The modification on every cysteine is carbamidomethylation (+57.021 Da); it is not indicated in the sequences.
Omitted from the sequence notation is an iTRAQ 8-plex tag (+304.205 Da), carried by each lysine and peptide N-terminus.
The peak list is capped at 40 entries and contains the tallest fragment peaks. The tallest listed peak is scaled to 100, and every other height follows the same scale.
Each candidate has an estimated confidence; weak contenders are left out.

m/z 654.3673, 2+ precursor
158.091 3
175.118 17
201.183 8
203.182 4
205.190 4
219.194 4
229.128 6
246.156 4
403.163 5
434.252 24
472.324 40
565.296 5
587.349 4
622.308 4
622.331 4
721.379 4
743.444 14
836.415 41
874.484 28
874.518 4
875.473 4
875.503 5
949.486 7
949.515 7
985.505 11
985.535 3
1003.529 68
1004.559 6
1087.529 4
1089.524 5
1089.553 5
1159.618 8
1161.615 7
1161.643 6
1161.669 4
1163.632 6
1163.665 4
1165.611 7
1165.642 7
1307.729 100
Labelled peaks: 175.118 y1; 246.156 y2; 472.324 y4; 587.349 y5; 743.444 y7; 874.484 y8; 434.252 b1; 565.296 b2; 622.308 b3; 721.379 b4; 836.415 b5; 949.486 b6; 158.091 y1-NH3; 229.128 y2-NH3; 1307.729 prec; 403.163 int. MGVD
Candidate: EMGVDIIAR (prob. 0.99)
Mods: only the fixed ones
Formula: C49[13C]7H98N15[15N]O17S
Theoretical neutral mass: 1306.7222 Da
Explained intensity: 61%
Protein: Muscle-restricted coiled-coil protein (CAVIN4, A0ABI7WMT6)
Location: 290-298
Organism: Felis catus
Residues the ladder does not order: none

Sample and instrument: This sample is of Felis catus origin. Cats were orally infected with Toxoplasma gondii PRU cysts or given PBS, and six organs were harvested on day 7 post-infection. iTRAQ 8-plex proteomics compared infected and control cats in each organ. Experimental condition: time: 7 days post-infection. Proteolysis: trypsin. Instrument | TripleTOF 5600.